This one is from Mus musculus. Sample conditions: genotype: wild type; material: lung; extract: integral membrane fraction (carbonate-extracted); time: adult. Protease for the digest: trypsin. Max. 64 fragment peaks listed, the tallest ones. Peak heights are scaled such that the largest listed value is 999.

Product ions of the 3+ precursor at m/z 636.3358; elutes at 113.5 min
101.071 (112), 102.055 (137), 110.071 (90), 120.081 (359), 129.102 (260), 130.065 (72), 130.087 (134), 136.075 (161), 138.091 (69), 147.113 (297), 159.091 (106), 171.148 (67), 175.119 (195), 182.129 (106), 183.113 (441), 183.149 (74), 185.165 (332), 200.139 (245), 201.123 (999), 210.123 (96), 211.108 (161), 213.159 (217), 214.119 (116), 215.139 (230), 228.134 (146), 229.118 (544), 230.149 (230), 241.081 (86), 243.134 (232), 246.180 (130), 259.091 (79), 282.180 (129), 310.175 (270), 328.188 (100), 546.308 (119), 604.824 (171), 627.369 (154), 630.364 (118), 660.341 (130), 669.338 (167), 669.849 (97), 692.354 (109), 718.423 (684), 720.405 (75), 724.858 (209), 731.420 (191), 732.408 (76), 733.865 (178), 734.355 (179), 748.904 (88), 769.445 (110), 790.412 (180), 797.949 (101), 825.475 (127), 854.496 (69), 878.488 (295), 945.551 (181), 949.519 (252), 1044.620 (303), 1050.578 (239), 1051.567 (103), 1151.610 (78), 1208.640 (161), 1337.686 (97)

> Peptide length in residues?
Number of residues: 16.

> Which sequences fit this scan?
EVVLEEGTTAFK[Carbamidomethyl]NWVK
ID confidence: 90%

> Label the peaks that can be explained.
y1 (147.113), y2 (246.180), y4 (546.308), y5 (731.420), y6 (878.488), y7 (949.519), y8 (1050.578), y9 (1151.610), y10 (1208.640), y10²⁺ (604.824), y11 (1337.686), y11²⁺ (669.338), y12²⁺ (733.865), y13²⁺ (790.412), b2 (229.118), b3 (328.188), y1-H2O (129.102), y1-NH3 (130.087), y11-H2O²⁺ (660.341), y12-H2O²⁺ (724.858), b2-H2O (211.108), b3-H2O (310.175), a1 (102.055), a2 (201.123), int(VL-CO) (185.165), int(VL) (213.159), int(LE-CO) (215.139), int(EE-H2O) (241.081), int(LE) (243.134), int(EE) (259.091), imm(F) (120.081), imm(W) (159.091)